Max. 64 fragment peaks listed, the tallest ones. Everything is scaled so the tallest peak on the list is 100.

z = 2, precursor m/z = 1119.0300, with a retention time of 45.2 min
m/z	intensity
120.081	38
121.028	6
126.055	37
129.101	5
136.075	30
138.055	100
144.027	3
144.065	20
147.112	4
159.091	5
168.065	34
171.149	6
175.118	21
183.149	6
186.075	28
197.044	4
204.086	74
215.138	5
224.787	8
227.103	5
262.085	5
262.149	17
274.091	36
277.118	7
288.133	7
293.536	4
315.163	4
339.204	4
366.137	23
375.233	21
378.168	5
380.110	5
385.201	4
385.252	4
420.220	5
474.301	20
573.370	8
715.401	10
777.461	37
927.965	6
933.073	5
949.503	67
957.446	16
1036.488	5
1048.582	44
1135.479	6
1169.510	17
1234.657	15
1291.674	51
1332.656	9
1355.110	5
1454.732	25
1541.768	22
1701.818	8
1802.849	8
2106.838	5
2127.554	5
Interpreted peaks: F immonium = 120.08; Y immonium = 136.08; W immonium = 159.09; y1 = 175.12; TC[Carbamidomethyl] internal = 262.09; y2 = 262.15; FE internal = 277.12; b3-18 = 288.13; y3 = 375.23; y4 = 474.30; y5 = 573.37; y7 = 777.46; y9 = 949.50; y17-18^2 = 957.45; y10 = 1048.58; y11 = 1234.66; y12 = 1291.67; y13 = 1454.73; y14 = 1541.77; y15 = 1701.82; y16 = 1802.85
Suggested sequence: ASFETC[Carbamidomethyl]SYGWVGDGFVVISR
Chance of being right: 90%
Chemical formula: C101H145N25O31S
Backbone bonds with an ion: 14 of 19
Taxon: Homo sapiens
Measured neutral mass: 2236.045 Da

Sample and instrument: Sample origin: Homo sapiens. Sample details: material: urine; clinical group: healthy; extract: protein fraction (ultrafiltration retentate, digested); fraction: fraction 3-5; method: LC-MS/MS, Q Exactive. The data were collected using HCD fragmentation.